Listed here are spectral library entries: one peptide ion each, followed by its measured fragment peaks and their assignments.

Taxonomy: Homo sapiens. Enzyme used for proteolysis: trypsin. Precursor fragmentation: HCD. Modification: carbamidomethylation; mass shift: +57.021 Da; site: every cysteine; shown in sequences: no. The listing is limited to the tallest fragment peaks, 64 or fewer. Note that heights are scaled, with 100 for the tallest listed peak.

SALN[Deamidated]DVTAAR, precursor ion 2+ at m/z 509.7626
110.072   1
120.081   1
129.103   24
130.087   4
131.082   24 a2
136.077   1
147.113   4
157.134   3
159.077   20 b2
175.119   5 y1
227.139   3
229.119   1 internal-LN[Deamidated]
242.187   1
246.156   2 y2
260.197   3
272.160   3 b3
317.194   5 y3
328.203   1
344.145   7 internal-LN[Deamidated]D
397.209   2
415.219   1
418.242   21 y4
430.729   10 y8^2
517.311   25 y5
526.615   5
526.952   7
527.284   2
632.338   14 y6
634.359   1
634.862   2
659.826   4
660.336   1
702.371   1
716.374   4
725.378   2
729.350   4 y7-18
730.341   4 y7-17
744.360   1
746.382   6
747.365   100 y7
789.937   1
842.437   2 y8-18
860.449   36 y8
891.425   3
1015.490   1
Reliability: 0.99